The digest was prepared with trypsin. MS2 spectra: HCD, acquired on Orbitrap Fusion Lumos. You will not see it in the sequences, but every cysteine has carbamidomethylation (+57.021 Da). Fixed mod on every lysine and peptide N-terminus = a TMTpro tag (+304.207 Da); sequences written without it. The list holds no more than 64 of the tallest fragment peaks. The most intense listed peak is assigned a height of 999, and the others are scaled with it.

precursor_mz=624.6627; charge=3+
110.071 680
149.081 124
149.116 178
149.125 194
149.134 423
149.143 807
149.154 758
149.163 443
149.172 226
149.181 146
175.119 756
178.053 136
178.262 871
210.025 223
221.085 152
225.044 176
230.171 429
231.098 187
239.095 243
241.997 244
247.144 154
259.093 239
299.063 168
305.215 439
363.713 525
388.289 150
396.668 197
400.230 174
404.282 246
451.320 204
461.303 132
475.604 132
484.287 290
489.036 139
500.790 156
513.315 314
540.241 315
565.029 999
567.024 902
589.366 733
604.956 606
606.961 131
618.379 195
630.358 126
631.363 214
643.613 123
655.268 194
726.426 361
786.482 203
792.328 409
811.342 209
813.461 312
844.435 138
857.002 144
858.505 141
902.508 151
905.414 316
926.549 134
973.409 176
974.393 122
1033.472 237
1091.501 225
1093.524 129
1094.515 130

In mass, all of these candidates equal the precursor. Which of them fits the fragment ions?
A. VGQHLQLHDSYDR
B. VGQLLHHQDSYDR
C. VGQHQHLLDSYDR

A, peptide VGQHLQLHDSYDR.

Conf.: 99%
Labelled peaks:
y1 175.119
y4 540.241
y5 655.268
y6 792.328
y6²⁺ 396.668
y7 905.414
y8 1033.472
b1 404.282
b2 461.303
b3 589.366
b4 726.426
b4²⁺ 363.713
b6²⁺ 484.287
Imm-H 110.071
cleaved tag 305.215